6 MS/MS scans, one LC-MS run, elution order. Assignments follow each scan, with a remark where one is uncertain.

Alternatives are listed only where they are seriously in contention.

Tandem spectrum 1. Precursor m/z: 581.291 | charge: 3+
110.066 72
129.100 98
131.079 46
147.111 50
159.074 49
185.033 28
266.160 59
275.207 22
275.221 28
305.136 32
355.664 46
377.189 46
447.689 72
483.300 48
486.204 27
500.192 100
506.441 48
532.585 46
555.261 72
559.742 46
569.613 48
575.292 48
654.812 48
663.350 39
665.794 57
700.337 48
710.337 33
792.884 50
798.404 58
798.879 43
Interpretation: none found
Observed mass: 1740.851 Da

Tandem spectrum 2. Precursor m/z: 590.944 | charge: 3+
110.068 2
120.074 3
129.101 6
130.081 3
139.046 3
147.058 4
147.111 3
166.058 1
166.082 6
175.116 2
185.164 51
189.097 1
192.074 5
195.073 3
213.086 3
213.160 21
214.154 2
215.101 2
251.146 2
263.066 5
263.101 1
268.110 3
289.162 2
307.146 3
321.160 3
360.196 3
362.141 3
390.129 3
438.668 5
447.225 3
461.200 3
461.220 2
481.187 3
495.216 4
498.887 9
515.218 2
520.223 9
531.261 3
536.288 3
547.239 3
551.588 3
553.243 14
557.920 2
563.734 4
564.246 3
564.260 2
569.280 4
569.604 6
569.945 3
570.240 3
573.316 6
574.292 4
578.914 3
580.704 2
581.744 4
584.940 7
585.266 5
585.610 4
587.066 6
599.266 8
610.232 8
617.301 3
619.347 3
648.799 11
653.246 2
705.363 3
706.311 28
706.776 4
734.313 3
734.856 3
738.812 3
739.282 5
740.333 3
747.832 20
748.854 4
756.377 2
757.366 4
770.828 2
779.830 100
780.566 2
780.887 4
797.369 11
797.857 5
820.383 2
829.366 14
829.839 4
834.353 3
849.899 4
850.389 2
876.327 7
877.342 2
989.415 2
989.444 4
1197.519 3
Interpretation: LVM(+15.99)DVAHIHEEC(+71.04)C(+57.02)K
Assignment confidence: probable, 90%
Monoisotopic mass: 1769.7899 Da | Share of listed intensity explained: 65% | Observed mass: 1769.810 Da
Interpreted peaks: 779.830 = y12^2+ | 185.164 = a2 | 706.311 = y11^2+ | 213.160 = b2 | 747.832 = y12-CH4SO^2+ | 829.366 = y13^2+ | 553.243 = y13^3+ | 648.799 = y10^2+ | 797.369 = y13-CH4SO^2+ | 520.223 = y12^3+ | 599.266 = y9^2+ | 610.232 = y4 | 584.940 = precursor-H2O^3+ | 876.327 = y6 | 569.604 = precursor-CH4SO^3+ | 129.101 = y1-H2O | 739.282 = y5 | 438.668 = y6^2+ | 585.266 = precursor-NH3^3+ | 574.292 = b5 | 495.216 = y7^2+ | 563.734 = y8^2+ | 481.187 = y3 | 362.141 = VM(+15.99)D internal | 307.146 = y2 | 360.196 = b3 | 147.111 = y1 | 1197.519 = y9 | 215.101 = DV internal | 770.828 = y12-H2O^2+ | 989.415 = y7

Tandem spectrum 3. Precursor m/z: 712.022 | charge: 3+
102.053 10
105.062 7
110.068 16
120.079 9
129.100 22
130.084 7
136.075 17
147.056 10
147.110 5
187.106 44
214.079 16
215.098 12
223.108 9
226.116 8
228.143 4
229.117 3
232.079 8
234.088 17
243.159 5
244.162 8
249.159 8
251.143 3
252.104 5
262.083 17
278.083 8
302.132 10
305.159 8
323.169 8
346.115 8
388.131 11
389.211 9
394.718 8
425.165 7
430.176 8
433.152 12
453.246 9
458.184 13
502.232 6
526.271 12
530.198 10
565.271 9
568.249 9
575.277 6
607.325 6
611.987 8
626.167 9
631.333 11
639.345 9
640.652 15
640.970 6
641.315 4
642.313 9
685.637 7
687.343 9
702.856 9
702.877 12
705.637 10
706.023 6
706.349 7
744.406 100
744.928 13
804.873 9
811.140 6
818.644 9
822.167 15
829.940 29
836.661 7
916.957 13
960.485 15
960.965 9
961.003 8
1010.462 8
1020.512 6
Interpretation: DVSC(+57.02)GNPPQVE(+14.02)NAIIHNQK
Assignment confidence: outside chance, 35%
Observed mass: 2133.044 Da
Interpreted peaks: 187.106 = a2 | 129.100 = y1-H2O | 110.068 = imm H | 960.485 = y17^2+ | 916.957 = y16^2+ | 702.877 = y12^2+ | 526.271 = y4 | 215.098 = b2 | 302.132 = b3 | 389.211 = y3 | 639.345 = y5 | 130.084 = y1-NH3 | 706.349 = precursor-NH3^3+ | 706.023 = precursor-H2O^3+ | 147.110 = y1

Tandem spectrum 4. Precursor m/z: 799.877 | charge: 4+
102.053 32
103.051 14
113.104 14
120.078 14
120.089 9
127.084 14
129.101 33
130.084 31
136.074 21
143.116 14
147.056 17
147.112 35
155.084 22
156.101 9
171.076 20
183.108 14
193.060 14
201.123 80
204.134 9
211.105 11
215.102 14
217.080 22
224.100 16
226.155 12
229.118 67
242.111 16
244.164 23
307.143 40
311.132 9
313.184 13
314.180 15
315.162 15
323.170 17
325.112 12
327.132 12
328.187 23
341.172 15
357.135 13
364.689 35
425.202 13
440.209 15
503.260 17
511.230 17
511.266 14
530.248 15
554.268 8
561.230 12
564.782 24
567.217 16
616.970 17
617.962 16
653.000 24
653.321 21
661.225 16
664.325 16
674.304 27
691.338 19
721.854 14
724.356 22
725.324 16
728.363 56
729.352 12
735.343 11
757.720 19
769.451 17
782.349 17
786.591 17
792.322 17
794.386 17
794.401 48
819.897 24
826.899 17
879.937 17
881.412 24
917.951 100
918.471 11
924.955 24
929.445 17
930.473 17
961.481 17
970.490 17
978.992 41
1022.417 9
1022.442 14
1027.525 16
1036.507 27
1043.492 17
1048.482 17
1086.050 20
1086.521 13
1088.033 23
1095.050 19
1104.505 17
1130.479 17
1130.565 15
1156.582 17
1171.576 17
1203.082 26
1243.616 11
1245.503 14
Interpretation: SEGSSC(+57.02)ALESPGSVPVGIC(+71.04)HGSLGEPQGNQGK
Assignment confidence: outside chance, 35%
Observed mass: 3195.479 Da
Interpreted peaks: 728.363 = y7 | 147.112 = y1 | 364.689 = y7^2+ | 129.101 = y1-H2O | 1203.082 = y24^2+ | 924.955 = y18^2+ | 217.080 = b2 | 1086.050 = y22-H2O^2+ | 1095.050 = y22^2+ | 616.970 = y18^3+ | 1171.576 = y12 | 503.260 = y5 | 792.322 = b8 | 826.899 = y16^2+ | 661.225 = b7-H2O | 1027.525 = y10 | 315.162 = y3-NH3 | 1086.521 = y22-NH3^2+ | 204.134 = y2

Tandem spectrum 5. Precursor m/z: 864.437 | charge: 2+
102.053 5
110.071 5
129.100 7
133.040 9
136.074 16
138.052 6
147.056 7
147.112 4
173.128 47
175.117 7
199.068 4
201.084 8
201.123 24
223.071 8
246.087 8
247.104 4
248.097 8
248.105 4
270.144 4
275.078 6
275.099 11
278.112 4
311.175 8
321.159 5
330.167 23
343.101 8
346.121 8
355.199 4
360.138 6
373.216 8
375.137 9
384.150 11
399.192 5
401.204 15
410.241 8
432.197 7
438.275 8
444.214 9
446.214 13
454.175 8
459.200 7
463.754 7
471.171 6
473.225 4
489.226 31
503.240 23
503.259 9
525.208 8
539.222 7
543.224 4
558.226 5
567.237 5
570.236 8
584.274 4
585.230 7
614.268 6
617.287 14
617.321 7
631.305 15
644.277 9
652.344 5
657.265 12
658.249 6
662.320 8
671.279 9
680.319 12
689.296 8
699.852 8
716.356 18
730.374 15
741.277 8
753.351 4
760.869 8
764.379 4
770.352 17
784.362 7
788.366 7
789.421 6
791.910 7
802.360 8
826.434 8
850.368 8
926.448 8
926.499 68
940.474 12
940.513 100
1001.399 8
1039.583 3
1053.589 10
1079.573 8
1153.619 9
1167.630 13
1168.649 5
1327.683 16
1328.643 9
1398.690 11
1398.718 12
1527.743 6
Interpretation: TVEAC(+57.02)NLPIVQGPC(+71.04)R
Assignment confidence: favoured, 75%
Observed mass: 1726.859 Da
Interpreted peaks: 940.513 = y8 | 173.128 = a2 | 201.123 = b2 | 330.167 = b3 | 503.240 = y4 | 770.352 = b7-H2O | 1327.683 = y11 | 401.204 = b4 | 631.305 = y5 | 730.374 = y6 | 446.214 = y3 | 1167.630 = y10 | 657.265 = b6-H2O | 1398.690 = y12 | 1053.589 = y9 | 826.434 = y7-NH3 | 1079.573 = b10-H2O | 699.852 = y12^2+ | 346.121 = AC(+57.02)N internal | 438.275 = NLPI internal | 788.366 = b7 | 175.117 = y1 | 459.200 = AC(+57.02)NL internal | 614.268 = y5-NH3 | 1527.743 = y13 | 658.249 = b6-NH3 | 764.379 = y13^2+ | 543.224 = b5-H2O

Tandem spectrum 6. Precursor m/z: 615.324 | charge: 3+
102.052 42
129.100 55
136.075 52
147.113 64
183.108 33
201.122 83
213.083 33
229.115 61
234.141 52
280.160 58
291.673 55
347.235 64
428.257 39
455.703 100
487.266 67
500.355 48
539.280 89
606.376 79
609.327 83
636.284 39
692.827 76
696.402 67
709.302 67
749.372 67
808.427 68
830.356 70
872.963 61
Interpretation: VESDREH(+57.02)FVDLLLSK
Assignment confidence: uncertain, 40%
Lower-ranked matches: VESD(+57.02)REHFVDLLLSK, outside chance, 20%; VESDRE(+57.02)HFVDLLLSK, outside chance, 15%
Localization is not certain.
Observed mass: 1842.950 Da
Interpreted peaks for the first candidate: 455.703 = b7^2+ | 201.122 = a2 | 609.327 = precursor-H2O^3+ | 692.827 = b11^2+ | 808.427 = y13^2+ | 749.372 = b12^2+ | 147.113 = y1 | 347.235 = y3 | 229.115 = b2 | 872.963 = y14^2+ | 234.141 = y2 | 636.284 = b10^2+

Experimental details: Protease used: trypsin. The data were collected using HCD fragmentation.